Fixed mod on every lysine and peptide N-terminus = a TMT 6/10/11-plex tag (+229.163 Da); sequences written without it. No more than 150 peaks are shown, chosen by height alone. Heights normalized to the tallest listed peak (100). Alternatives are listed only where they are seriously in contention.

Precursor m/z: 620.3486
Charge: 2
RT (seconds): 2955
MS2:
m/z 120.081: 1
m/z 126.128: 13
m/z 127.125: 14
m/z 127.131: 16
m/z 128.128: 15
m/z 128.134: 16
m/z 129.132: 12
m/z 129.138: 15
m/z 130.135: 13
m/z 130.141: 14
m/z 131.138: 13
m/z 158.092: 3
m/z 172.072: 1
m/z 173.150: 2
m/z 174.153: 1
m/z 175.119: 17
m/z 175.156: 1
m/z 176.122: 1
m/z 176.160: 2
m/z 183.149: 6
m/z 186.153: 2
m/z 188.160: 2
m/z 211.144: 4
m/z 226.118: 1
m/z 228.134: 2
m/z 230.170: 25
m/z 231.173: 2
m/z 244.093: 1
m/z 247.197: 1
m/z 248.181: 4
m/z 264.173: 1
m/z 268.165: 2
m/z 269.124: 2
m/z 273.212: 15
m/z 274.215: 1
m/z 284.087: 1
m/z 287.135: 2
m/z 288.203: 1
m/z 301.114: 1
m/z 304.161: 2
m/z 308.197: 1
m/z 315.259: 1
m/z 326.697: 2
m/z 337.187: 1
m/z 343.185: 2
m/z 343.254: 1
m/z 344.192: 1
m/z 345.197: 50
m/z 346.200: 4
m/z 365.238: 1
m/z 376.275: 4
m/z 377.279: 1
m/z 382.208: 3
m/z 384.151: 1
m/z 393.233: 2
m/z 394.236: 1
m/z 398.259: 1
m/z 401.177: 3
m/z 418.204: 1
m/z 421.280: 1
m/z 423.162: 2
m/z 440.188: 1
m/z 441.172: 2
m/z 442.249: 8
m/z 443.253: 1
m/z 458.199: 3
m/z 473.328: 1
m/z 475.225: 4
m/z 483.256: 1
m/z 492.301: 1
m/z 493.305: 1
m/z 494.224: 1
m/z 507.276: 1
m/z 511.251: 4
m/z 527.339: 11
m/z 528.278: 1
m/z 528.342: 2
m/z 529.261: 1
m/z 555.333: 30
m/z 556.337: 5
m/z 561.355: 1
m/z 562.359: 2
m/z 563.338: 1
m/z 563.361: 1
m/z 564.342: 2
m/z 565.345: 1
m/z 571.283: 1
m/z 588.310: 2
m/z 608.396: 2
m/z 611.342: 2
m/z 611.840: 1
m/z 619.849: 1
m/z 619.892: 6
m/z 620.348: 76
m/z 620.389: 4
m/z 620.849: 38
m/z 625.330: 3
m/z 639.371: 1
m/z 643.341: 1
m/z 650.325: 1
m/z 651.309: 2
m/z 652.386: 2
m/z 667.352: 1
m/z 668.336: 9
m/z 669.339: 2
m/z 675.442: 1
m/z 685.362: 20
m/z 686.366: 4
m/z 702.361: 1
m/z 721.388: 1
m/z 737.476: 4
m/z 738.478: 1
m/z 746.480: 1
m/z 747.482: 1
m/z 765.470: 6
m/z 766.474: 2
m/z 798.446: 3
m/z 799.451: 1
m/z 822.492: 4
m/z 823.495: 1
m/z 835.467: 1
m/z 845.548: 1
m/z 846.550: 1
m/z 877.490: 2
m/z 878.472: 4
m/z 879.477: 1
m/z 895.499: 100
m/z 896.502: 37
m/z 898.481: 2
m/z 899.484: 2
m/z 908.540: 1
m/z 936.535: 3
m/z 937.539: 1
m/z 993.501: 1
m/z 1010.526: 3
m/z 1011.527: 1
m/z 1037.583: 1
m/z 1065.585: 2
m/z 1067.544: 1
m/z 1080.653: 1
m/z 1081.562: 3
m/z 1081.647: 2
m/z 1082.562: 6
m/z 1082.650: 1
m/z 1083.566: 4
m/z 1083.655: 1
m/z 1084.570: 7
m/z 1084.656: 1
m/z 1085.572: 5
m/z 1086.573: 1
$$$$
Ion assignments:
  175.119 y1 +R
  304.161 y2 +E
  418.204 y3 +N
  475.225 y4 +G
  588.310 y5 +I
  685.362 y6 +P
  343.185 y6 2+
  798.446 y7 +L
  895.499 y8 +P
  345.197 b1 +D
  442.249 b2 +P
  555.333 b3 +L
  652.386 b4 +P
  765.470 b5 +I
  822.492 b6 +G
  936.535 b7 +N
  1065.585 b8 +E
  158.092 y1-NH3
  287.135 y2-NH3
  401.177 y3-NH3
  458.199 y4-NH3
  571.283 y5-NH3
  667.352 y6-H2O
  668.336 y6-NH3
  877.490 y8-H2O
  878.472 y8-NH3
  527.339 a3
  737.476 a5
  908.540 a7
  1037.583 a8
  611.342 precursor-H2O 2+
  620.348 precursor 2+
  172.072 int GN
  183.149 int PL-CO
  211.144 int PL
  244.093 int NE
  268.165 int PIG
  301.114 int GNE
  308.197 int PLP
  382.208 int PIGN
  421.280 int PLPI
  511.251 int PIGNE
  230.170 whole tag
  126.128 reporter
  127.125 reporter
  127.131 reporter
  128.128 reporter
  128.134 reporter
  129.132 reporter
  129.138 reporter
  130.135 reporter
  130.141 reporter
  131.138 reporter
  176.122 y1 isotope
  231.173 whole tag isotope
  346.200 b1 isotope
  443.253 b2 isotope
  528.342 a3 isotope
  556.337 b3 isotope
  611.840 precursor-H2O 2+ isotope
  620.849 precursor 2+ isotope
  669.339 y6-NH3 isotope
  686.366 y6 isotope
  738.478 a5 isotope
  766.474 b5 isotope
  799.451 y7 isotope
  823.495 b6 isotope
  879.477 y8-NH3 isotope
  896.502 y8 isotope
  937.539 b7 isotope
Sequence: DPLPIGNER (99%)
Mods: only the fixed ones; Chemical formula: C51[13C]4H91N14[15N]O17; Bonds covered: 8 of 8; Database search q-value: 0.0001; Protein match: Protein argonaute-1 (AGO1, Q32KD4); Position in protein: 213-221; Species: Drosophila melanogaster; Measured neutral mass: 1238.683 Da

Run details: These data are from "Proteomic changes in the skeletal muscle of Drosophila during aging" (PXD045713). The sample analysed here came from Drosophila melanogaster. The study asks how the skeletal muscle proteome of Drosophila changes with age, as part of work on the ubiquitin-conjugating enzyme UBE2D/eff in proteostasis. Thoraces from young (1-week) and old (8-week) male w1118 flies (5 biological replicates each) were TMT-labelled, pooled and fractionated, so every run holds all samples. Sample details: run type: fraction series; strain: w1118; material: thorax (skeletal muscle), male; mixed conditions: age 1 week and 8 weeks; fraction: 6. Protein digestion was performed with trypsin. Acquisition details: instrument Orbitrap Fusion, fragmentation HCD.